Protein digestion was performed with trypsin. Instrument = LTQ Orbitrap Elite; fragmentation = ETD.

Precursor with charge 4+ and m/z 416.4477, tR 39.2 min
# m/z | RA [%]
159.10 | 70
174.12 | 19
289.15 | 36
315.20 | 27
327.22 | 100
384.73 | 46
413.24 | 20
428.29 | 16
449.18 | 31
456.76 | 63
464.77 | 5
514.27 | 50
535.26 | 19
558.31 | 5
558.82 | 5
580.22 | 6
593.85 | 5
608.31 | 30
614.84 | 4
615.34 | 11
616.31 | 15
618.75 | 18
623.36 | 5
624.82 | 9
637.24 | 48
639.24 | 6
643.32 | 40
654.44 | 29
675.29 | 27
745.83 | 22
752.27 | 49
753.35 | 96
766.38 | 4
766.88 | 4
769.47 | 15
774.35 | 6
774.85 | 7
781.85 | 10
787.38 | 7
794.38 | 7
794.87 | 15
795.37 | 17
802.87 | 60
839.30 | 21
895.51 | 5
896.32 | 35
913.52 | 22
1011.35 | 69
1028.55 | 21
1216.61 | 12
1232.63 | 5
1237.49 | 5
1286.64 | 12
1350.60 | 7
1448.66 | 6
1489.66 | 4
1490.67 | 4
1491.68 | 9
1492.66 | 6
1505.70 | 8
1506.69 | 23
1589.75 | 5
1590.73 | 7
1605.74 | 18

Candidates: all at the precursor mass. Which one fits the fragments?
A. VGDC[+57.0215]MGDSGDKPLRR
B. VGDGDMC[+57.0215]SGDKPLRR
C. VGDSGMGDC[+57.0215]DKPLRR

Choose A, VGDC[+57.0215]MGDSGDKPLRR.

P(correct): 99%
Labelled peaks:
mz,ion
159.10,z(1)
315.20,z(2)
428.29,z(3)
327.22,z(5)++
384.73,z(6)++
413.24,z(7)++
456.76,z(8)++
514.27,z(9)++
608.31,z(11)++
1490.67,z(13)
745.83,z(13)++
174.12,c(2)
289.15,c(3)
449.18,c(4)
580.22,c(5)
637.24,c(6)
752.27,c(7)
839.30,c(8)
896.32,c(9)
1011.35,c(10)
618.75,c(12)++
675.29,c(13)++
753.35,c(14)++
654.44,z(5)+H
769.47,z(6)+H
913.52,z(8)+H
1028.55,z(9)+H
1216.61,z(11)+H